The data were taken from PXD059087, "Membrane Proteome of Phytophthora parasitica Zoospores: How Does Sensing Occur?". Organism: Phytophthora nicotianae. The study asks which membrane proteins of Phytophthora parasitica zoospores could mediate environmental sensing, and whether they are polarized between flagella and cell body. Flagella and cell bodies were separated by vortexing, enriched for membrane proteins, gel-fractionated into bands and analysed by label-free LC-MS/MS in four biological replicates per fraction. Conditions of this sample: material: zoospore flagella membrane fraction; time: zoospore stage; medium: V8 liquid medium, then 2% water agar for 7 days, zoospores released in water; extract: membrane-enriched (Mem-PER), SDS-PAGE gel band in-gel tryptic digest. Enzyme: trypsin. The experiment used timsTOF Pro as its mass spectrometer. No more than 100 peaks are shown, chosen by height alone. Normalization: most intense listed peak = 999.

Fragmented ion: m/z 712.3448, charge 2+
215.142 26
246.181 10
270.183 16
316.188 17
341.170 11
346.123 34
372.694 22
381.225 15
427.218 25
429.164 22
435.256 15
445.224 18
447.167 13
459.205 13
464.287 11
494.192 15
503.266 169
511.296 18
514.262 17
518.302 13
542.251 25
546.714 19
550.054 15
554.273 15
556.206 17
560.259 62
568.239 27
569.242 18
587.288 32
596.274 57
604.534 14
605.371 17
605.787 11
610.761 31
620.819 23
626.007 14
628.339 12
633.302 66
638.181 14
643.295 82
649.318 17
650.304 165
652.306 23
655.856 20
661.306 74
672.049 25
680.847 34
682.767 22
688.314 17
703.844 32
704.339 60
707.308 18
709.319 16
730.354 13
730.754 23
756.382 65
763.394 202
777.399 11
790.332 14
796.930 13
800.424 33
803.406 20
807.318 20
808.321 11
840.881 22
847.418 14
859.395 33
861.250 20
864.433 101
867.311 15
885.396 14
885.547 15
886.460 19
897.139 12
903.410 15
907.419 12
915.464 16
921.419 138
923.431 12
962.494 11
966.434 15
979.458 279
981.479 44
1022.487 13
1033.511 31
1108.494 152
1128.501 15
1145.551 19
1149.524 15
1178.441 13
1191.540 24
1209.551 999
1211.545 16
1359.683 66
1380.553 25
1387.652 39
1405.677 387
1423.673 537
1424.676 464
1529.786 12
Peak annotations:
y10	1209.55
y8	979.46
y6	763.39
y4	503.27
y5	650.30
y9	1108.49
b8	921.42
y7	864.43
b6-H2O	643.30
b6	661.31
b7-H2O	756.38
b5	560.26
y10-H2O 2+	596.27
internal TED	346.12
precursor-NH3 2+	703.84
b2	215.14
b4-H2O	427.22
b5-H2O	542.25
y10-H2O	1191.54
y10-CH4SO	1145.55
b4	445.22
b3	316.19
y8-CH4SO	915.46
b8-H2O	903.41
y7-NH3	847.42
y2	246.18
Shortlist:
  TITEDTIM[Oxidation]PC[Carbamidomethyl]VK	0.99
Elemental formula: C59H102N14O22S2 | Monoisotopic mass: 1422.6735 Da | Mass error: +1.1 ppm | Matched intensity: 50% | Cleavages seen: 8 of 11 | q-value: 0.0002 | Precursor neutral mass: 1422.675 Da | Order not shown by the fragments: T1-I2, P9-C10, V11-K12